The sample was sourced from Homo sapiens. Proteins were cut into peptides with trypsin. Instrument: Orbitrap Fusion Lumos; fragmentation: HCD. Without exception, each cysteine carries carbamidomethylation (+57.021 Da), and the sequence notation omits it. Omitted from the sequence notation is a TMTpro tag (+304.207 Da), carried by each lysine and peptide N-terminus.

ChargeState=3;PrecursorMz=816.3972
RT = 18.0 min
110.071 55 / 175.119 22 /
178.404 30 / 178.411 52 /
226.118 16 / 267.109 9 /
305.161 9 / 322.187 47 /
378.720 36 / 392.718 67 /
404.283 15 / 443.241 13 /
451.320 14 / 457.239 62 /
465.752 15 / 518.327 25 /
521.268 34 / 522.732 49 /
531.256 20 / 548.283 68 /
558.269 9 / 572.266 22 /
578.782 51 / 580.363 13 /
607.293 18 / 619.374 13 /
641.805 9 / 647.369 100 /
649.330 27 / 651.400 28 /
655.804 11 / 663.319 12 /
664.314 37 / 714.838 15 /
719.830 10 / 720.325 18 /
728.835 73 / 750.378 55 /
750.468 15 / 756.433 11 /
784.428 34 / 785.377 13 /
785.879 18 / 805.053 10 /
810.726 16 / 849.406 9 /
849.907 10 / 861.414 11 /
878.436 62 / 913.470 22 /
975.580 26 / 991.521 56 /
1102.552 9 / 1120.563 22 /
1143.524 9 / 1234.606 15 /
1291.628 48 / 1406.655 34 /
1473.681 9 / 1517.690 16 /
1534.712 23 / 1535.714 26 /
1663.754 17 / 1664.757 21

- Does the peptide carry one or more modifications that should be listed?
  The answer is no.

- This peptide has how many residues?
  Peptide length = 18 residues.

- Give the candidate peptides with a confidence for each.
  VNEHEQDGNELQTTPEFR
Match confidence: almost certain, 99%

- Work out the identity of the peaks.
  y1	175.12
y2	322.19
y3++	226.12
y4	548.28
y5	649.33
y6	750.38
y7	878.44
y8	991.52
y9	1120.56
y10	1234.61
y11	1291.63
y12	1406.66
y13	1534.71
y14	1663.75
b1	404.28
b2	518.33
b3	647.37
b4	784.43
b4++	392.72
b5	913.47
b5++	457.24
b6++	521.27
b7++	578.78
b8++	607.29
b9++	664.31
b10++	728.84
b11++	785.38
b12++	849.41
y2-NH3	305.16
y4-NH3	531.26
y7-NH3	861.41
y9-H2O	1102.55
y13-NH3	1517.69
b9-NH3++	655.80
b10-H2O++	719.83
b10-NH3++	720.33
a3	619.37
a4	756.43
parent-NH3+++	810.73
int(EH)	267.11
immonium H	110.07
b11++ M+1	785.88
b12++ M+1	849.91
y13 M+1	1535.71
y14 M+1	1664.76

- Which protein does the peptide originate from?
  Protein CUSTOS (CUSTOS, Q96C57), residues 66 to 83.

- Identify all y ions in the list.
  y1, y2, y3, y4, y5, y6, y7, y8, y9, y10, y11, y12, y13 and y14.

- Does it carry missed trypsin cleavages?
  None present.